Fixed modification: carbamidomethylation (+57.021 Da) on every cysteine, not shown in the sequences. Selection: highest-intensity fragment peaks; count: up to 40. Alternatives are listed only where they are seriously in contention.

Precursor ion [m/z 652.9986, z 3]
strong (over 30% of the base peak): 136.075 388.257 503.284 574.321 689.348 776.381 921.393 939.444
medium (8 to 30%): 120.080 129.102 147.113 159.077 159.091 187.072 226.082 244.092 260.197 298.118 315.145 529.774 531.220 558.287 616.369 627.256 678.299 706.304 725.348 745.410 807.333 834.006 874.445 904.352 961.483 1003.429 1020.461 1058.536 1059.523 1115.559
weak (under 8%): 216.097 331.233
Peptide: GENELTVVGPSEEIDAAVK - 0.99
Chemical formula: C83H137N21O33 | Matched intensity: 33% | Backbone bonds with an ion: 10 of 18 | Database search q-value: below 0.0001 | From protein: FUSE-binding protein 2 / KH-type splicing regulatory protein (FUBP2, A0A125YI48) | Location: 579-597 | Species: Toxoplasma gondii | Neutral mass: 1955.974 Da
Assignments:
129.102  y1-H2O+
147.113  y1+
159.077  a2+
187.072  b2+
388.257  y4+
503.284  y5+
529.774  y10++
558.287  y11++
616.369  y6+
627.256  b6-NH3+
725.348  b7-H2O+
745.410  y7+
874.445  y8+
961.483  y9+
1058.536  y10+
1115.559  y11+

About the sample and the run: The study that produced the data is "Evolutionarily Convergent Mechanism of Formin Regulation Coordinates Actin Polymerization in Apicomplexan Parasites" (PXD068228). Sample organism: Toxoplasma gondii ME49. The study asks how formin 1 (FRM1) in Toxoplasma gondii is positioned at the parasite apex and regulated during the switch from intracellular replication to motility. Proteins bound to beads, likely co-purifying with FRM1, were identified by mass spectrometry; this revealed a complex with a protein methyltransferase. Conditions of this sample: strain: ME49; extract: in-gel tryptic digest. The sample was digested using trypsin. Mass spectrometer: Orbitrap Eclipse.